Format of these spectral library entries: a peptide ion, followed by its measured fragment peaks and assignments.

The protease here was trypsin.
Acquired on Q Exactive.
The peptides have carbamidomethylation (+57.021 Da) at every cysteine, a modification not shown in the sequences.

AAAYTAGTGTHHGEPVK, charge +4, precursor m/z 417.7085
101.071, int 27
103.170, int 20
107.049, int 54
110.071, int 272 imm(H)
115.087, int 536 a2
129.102, int 334 y1-H2O
130.086, int 266 y1-NH3
131.081, int 13 int(GT-CO)
136.075, int 999 imm(Y)
141.064, int 23 int(GT-H2O)
143.081, int 329 b2
145.096, int 120 int(TA-CO)
147.113, int 357 y1
155.081, int 21 int(TA-H2O)
159.076, int 40 int(GT)
159.112, int 43
169.097, int 38
169.133, int 174
173.092, int 26 int(TA)
192.100, int 54
195.088, int 38 int(HG)
207.112, int 305 int(AY-CO)
212.100, int 26
214.117, int 89 b3
235.106, int 56 int(AY)
237.122, int 63 int(YT-CO)
246.180, int 38 y2
247.107, int 38 int(YT-H2O)
260.113, int 32
265.117, int 34 int(YT)
297.154, int 37
318.143, int 106
324.128, int 49 int(HGE)
343.233, int 326 y3
380.660, int 25
402.211, int 25 y7^2
437.696, int 39
443.248, int 90
454.201, int 39
460.222, int 31 b5-H2O
481.243, int 53 y9^2
529.297, int 32 y5
545.809, int 30
551.273, int 44 y11-H2O^2
560.279, int 48 y11^2
596.291, int 32
666.357, int 146 y6
1119.549, int 39 y11
1119.811, int 40
1269.415, int 39
1556.872, int 40
Certainty: firm

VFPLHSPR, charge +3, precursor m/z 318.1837
101.071, int 13
102.055, int 20
110.071, int 140 imm(H)
120.081, int 999 imm(F)
129.065, int 12
129.102, int 394
130.086, int 316
132.080, int 16
134.993, int 17
140.589, int 11
143.118, int 12
147.112, int 391
159.092, int 13
170.061, int 23
173.128, int 65
175.118, int 121 y1
183.149, int 588
185.258, int 11
186.091, int 19
205.100, int 25
211.143, int 245
217.135, int 22
219.148, int 99 a2
225.098, int 17
231.113, int 23
233.164, int 250
239.629, int 25 y4-H2O^2
240.133, int 128
242.651, int 14
246.155, int 18
248.634, int 75 y4^2
249.122, int 85
255.145, int 28 y2-NH3
258.144, int 399
261.158, int 138
263.558, int 17
272.169, int 27 y2
274.186, int 96
275.170, int 58
276.154, int 162
277.119, int 54
295.131, int 15
310.378, int 17
313.184, int 28
315.176, int 19
327.856, int 17
353.703, int 26 y6^2
357.211, int 15
358.211, int 67 int(FPL)
359.202, int 76 y3
359.560, int 19
376.027, int 18
388.255, int 34
390.203, int 23
423.224, int 216
478.251, int 32 y4-H2O
496.263, int 189 y4
536.308, int 205
541.408, int 19
609.344, int 121 y5
611.391, int 27
Certainty: firm

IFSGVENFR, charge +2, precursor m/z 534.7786
101.070, int 78
104.053, int 17
110.072, int 124
111.993, int 38
117.074, int 17
119.050, int 16
120.081, int 999 imm(F)
127.051, int 17
127.637, int 16
129.102, int 97
130.087, int 31
136.076, int 281
141.067, int 24
147.113, int 63
158.092, int 35 y1-NH3
173.129, int 192
173.376, int 16
175.119, int 223 y1
181.060, int 18
185.091, int 31
197.129, int 35
199.180, int 18
201.123, int 39
207.113, int 27
226.120, int 22
230.114, int 19
233.130, int 19
233.165, int 208 a2
244.094, int 16 int(EN)
244.165, int 63
246.157, int 119
249.128, int 19
261.160, int 17 b2
267.117, int 16
274.120, int 19
290.145, int 20
305.161, int 19 y2-NH3
322.184, int 22 y2
419.203, int 24 y3-NH3
436.230, int 75 y3
565.269, int 43 y4
567.301, int 26
595.286, int 31
721.356, int 100 y6
722.375, int 26
726.323, int 30
778.375, int 30
790.380, int 27 y7-H2O
808.398, int 633 y7
913.268, int 21
916.370, int 29
955.455, int 98 y8
956.472, int 39
Certainty: firm